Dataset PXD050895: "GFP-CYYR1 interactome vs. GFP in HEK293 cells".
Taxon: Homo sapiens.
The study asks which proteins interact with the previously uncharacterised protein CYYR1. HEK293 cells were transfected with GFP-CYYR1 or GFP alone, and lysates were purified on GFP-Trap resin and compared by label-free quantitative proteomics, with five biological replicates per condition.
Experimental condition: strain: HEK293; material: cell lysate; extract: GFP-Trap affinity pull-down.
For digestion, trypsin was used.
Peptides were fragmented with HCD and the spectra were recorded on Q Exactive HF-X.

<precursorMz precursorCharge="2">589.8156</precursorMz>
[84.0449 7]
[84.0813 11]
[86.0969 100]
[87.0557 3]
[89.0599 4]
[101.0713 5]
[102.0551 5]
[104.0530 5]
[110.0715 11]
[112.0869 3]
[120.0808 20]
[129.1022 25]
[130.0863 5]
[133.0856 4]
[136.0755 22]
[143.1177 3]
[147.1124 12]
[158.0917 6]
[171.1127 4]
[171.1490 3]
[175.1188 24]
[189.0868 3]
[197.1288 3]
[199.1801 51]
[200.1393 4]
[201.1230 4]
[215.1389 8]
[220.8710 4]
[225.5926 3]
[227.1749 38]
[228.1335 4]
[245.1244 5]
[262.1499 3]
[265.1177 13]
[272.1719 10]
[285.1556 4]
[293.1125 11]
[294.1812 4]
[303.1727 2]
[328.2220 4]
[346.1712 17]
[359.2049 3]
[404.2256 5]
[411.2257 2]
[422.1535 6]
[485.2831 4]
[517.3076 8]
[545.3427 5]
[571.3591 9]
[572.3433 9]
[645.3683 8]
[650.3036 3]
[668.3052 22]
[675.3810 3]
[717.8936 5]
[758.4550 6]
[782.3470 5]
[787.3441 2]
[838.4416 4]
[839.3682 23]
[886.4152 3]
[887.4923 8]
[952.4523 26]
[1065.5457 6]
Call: ILIGNPGCTYK
Chance of being right: 99%
Modified residues: none; Elemental formula: C53H87N13O15S; Bonds covered: 7 of 10; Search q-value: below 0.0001; Protein's organism: Homo sapiens; Residues whose order the peaks leave open: P6-C8, T9-Y10
Interpreted peaks:
- 86.0969: Imm-L/I
- 199.1801: a2+
- 227.1749: b2+
- 952.4523: y9+
- 129.1022: y1-H2O+
- 839.3682: y8+
- 136.0755: Imm-Y
- 668.3052: y6+
- 265.1177: internal-TY
- 147.1124: y1+
- 84.0813: Imm-K-NH3
- 1065.5457: y10+
- 130.0863: y1-NH3+
- 782.3470: y7+
- 171.1127: internal-IG
- 285.1556: internal-IGN
- 143.1177: internal-IG-CO
- 87.0557: Imm-N
- 411.2257: y3+
Further peaks fit a co-eluting peptide: YEELQITAGR, charge 2, m/z 590.30; its peaks: y1+ 175.1188, b2+ 293.1125, y4+ 404.2256, b3+ 422.1535, y5+ 517.3076, y6+ 645.3683, y7+ 758.4550, y8+ 887.4923